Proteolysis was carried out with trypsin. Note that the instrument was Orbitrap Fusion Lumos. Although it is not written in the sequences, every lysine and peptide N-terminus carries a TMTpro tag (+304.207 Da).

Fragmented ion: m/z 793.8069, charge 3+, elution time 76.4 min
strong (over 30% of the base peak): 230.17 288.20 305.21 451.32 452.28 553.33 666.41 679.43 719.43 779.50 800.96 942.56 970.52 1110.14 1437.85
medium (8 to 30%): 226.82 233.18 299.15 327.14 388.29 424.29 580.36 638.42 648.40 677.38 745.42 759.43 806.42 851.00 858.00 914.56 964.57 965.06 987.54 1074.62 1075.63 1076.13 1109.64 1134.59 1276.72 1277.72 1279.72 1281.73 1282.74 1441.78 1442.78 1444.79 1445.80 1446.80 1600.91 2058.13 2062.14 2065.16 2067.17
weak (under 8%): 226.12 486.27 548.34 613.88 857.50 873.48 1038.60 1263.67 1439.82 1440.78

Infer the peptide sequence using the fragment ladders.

With m/z 793.8069 and charge 3+, the precursor has a neutral mass of 2378.399 Da.

In the y series, reading runs from the C-terminus and begins at water plus a proton (19.018):
y1 451.32: +432.30 = K(+304.21)
y2 580.36: +129.04 = E
y3 679.43: +99.07 = V
y? 1437.85: +758.42 = an unassigned stretch
y? 1600.91: +163.06 = Y
Gap from the last y ion to MH+: 778.50 = an unassigned stretch

b ladder as read from the N-terminus, with a proton (1.007) as the base:
b1 452.28: +451.27 = F with the terminal +304.21
b2 553.33: +101.05 = T
b3 666.41: +113.08 = L/I
b4 779.50: +113.09 = L/I
b5 942.56: +163.06 = Y

The steps fix FTLLY{758.42}VEK, where a mass stands for residues that they leave open. Any L could be I.

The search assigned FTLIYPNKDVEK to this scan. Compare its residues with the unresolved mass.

- PNK[TMTpro]D: calculated 758.425, observed 758.42
Whole peptide: calculated 2378.403 Da, measured 2378.399.

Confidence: near certain
Peak annotations:
tag ion	305.21
a1+	424.29
y1+	451.32
b1+	452.28
internal KD	548.34
b2+	553.33
y2+	580.36
y5++	613.88
a3+	638.42
b3-H2O+	648.40
b3+	666.41
y3+	679.43
y7++	719.43
internal PNKD	759.43
b4+	779.50
y8++	800.96
b9++	851.00
y9++	857.50
y9++ isotope	858.00
b5+	942.56
y11++	964.57
y11++ isotope	965.06
internal PNKDVE	987.54
y7+	1437.85
y8+	1600.91